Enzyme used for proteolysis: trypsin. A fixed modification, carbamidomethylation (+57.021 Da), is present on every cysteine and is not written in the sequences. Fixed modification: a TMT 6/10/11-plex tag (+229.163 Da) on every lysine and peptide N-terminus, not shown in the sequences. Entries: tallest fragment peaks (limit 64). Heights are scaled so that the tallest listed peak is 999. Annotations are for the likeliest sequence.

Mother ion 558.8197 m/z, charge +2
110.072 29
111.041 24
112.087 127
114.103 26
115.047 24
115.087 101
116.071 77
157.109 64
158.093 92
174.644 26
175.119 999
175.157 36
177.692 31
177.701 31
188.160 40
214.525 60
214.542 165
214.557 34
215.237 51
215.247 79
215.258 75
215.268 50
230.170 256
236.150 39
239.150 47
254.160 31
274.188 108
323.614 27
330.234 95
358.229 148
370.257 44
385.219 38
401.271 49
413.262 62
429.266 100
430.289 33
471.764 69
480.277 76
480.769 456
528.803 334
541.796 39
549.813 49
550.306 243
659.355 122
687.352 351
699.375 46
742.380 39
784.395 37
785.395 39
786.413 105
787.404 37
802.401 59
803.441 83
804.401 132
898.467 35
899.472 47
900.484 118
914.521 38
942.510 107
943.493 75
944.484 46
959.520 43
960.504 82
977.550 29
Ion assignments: [(175.119, "y1"), (430.289, "y3"), (358.229, "b1"), (429.266, "b2"), (687.352, "b4"), (786.413, "b5"), (471.764, "b6++"), (157.109, "y1-H2O"), (158.093, "y1-NH3"), (413.262, "y3-NH3"), (742.380, "y6-NH3"), (330.234, "a1"), (401.271, "a2"), (659.355, "a4"), (549.813, "prec-H2O++"), (550.306, "prec-NH3++"), (385.219, "internal-EVR"), (112.087, "immonium R-NH3"), (230.170, "intact tag")]
Possible sequences:
* QAEEVRR 80%
Observed mass: 1115.625 Da